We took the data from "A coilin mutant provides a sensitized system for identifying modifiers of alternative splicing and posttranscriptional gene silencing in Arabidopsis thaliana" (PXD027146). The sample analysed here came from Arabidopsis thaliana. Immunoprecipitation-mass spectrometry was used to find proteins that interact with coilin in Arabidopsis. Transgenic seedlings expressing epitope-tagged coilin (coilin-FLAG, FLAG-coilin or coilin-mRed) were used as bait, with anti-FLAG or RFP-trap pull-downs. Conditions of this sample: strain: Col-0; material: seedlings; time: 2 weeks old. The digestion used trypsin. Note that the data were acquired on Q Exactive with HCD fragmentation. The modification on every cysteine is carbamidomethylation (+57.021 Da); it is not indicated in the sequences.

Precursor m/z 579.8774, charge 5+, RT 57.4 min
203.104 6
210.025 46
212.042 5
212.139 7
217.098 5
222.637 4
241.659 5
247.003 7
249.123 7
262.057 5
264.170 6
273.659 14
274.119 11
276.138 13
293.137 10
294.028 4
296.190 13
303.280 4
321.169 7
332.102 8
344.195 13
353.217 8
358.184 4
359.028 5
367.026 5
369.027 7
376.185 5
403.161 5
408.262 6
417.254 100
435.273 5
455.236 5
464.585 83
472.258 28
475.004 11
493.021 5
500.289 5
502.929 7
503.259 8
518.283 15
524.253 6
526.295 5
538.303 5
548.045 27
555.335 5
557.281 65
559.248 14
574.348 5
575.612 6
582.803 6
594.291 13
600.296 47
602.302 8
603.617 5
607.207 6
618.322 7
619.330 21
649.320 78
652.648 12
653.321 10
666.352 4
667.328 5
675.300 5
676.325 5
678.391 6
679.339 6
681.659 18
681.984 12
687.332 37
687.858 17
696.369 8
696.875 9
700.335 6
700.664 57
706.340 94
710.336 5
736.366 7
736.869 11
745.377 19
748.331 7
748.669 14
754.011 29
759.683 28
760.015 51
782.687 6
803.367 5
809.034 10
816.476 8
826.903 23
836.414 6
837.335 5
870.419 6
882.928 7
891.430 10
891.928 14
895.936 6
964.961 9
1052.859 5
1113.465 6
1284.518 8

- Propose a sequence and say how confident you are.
  M[Oxidation]KPVFCGNFEYDARESDLERLFR - very strong, 98%

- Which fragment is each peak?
  212.139: b2-CH4SO
276.138: b2
296.190: y4²⁺
332.102: internal CGN
344.195: internal PVF
408.262: b4-CH4SO
417.254: y6²⁺
435.273: y3
455.236: b4-NH3
464.585: y11³⁺
472.258: b4
502.929: y12³⁺
503.259: y12³⁺ isotope
518.283: y8²⁺
557.281: y13³⁺
574.348: y4-NH3
582.803: y9²⁺
600.296: y14³⁺
602.302: b5-NH3
619.330: b5
649.320: y15³⁺
687.332: y16³⁺
687.858: y11-NH3²⁺
696.369: y11²⁺
696.875: y11²⁺ isotope
706.340: y17³⁺
745.377: y12-NH3²⁺
759.683: y18³⁺
760.015: y18³⁺ isotope
816.476: y6-NH3
826.903: y13-NH3²⁺
891.430: y14-NH3²⁺
891.928: y14-NH3²⁺ isotope
964.961: y15-NH3²⁺

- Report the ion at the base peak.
  That's y6²⁺ at m/z 417.254, in other words the last 6 residues (LERLFR), charge 2+.

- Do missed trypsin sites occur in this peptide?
  The enzyme failed to cut after R14 and R20, giving a count of 2.

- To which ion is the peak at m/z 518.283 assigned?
  Ion y8²⁺ is the peak at m/z 518.283: the last 8 residues (SDLERLFR), charge 2+.

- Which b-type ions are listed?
  b2, b4 and b5.